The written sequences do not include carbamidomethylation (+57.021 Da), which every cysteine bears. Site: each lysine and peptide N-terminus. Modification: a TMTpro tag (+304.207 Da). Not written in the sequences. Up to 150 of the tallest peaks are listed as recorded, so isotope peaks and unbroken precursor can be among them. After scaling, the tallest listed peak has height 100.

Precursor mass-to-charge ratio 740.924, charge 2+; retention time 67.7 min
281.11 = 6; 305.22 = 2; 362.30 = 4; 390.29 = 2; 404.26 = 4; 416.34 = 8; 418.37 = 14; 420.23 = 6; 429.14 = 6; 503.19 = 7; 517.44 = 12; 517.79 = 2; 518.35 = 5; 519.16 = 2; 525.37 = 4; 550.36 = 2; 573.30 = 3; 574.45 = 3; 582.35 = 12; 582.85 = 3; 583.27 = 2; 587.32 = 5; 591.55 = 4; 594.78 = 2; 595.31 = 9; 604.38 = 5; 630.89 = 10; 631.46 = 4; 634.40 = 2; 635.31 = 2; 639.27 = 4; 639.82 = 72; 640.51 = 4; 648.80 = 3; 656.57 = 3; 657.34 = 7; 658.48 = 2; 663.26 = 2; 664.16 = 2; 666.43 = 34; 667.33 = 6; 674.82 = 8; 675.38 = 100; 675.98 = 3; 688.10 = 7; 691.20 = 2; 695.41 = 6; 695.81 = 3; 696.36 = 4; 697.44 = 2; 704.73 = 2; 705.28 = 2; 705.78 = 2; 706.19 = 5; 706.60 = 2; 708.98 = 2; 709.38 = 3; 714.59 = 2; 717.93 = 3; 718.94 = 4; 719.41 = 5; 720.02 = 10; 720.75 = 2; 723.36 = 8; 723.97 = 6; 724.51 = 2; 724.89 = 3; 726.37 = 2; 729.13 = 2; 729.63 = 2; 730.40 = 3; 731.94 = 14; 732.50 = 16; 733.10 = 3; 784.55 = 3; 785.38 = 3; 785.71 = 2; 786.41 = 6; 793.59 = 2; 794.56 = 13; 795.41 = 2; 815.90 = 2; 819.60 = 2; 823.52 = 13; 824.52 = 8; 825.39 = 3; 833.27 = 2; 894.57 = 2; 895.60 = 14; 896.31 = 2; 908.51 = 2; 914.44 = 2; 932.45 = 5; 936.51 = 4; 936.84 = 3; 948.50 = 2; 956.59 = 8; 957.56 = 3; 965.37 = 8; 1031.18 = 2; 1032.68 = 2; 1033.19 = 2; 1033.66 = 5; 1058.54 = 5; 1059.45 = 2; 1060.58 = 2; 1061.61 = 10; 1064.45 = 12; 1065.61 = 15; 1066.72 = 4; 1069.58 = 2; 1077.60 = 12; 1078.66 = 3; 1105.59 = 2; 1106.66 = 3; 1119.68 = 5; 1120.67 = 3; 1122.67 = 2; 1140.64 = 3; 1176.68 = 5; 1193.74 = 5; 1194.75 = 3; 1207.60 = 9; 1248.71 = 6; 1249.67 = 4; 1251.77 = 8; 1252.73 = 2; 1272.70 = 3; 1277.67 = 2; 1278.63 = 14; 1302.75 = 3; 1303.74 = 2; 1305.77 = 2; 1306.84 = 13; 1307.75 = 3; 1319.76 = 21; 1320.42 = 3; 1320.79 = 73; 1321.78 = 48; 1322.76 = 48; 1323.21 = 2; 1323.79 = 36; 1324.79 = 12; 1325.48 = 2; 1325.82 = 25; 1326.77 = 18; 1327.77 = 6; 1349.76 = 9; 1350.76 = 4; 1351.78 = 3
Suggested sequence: GYGIQIEQIR (90%)
Calculated mass: 1479.8370 Da | Explained intensity: 13% | Taxon: Homo sapiens | Measured neutral mass: 1479.833 Da
Peaks accounted for: y3 at 416.34 | y6 at 786.41 | y8 at 956.59 | y9 at 1119.68 | b1 at 362.30 | b2 at 525.37 | b3 at 582.35 | b4 at 695.41 | b5 at 823.52 | b6 at 936.51 | b7 at 1065.61 | b8 at 1193.74 | b9 at 1306.84 | b8-17 at 1176.68 | precursor-18^2 at 731.94 | b5 M+1 at 824.52 | y8 M+1 at 957.56 | b7 M+1 at 1066.72 | y9 M+1 at 1120.67 | b8 M+1 at 1194.75 | b9 M+1 at 1307.75

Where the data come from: Organism(s): Homo sapiens. The sample: material: cultured cells; extract: OOPS interface (RNA-bound proteins); mixed conditions: mesothelioma patient-derived cell lines 7T, 8T, 13T and healthy primary control cells. The proteins had been digested by trypsin. Spectra were recorded on Orbitrap Fusion Lumos using CID fragmentation. Fragments were measured at unit resolution, so match them within 0.5 m/z.